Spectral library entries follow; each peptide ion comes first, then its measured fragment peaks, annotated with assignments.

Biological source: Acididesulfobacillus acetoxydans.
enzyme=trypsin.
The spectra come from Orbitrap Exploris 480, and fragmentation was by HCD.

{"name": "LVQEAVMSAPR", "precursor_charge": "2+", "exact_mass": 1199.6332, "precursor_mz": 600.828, "m_z": [101.072, 110.072, 129.103, 147.114, 157.135, 175.121, 185.166, 203.104, 209.140, 213.161, 228.136, 231.100, 237.136, 255.148, 258.111, 272.174, 329.147, 341.221, 343.210, 383.195, 411.190, 430.244, 470.263, 485.744, 561.284, 568.835, 660.354, 731.390, 774.442, 776.439, 782.911, 841.445, 856.395, 860.432, 889.469, 970.483, 971.468, 988.494, 1002.545, 1073.594], "I": [314, 172, 474, 99, 100, 129, 722, 126, 237, 264, 87, 151, 136, 100, 232, 140, 153, 113, 128, 144, 141, 388, 88, 773, 916, 337, 592, 782, 107, 86, 90, 86, 120, 801, 194, 110, 209, 999, 191, 153], "annotation": ["imm. Q", "", "", "", "", "y(1)", "a(2)", "", "", "b(2)", "int(VQ)", "", "", "y(2)-NH3", "int(QE)", "y(2)", "int(QEA)", "b(3)", "y(3)", "", "", "y(4)", "b(4)", "y(9)-H2O 2+", "y(5)", "", "y(6)", "y(7)", "", "", "", "", "", "y(8)", "", "y(9)-H2O", "y(9)-NH3", "y(9)", "", ""]}
Est. probability: 99%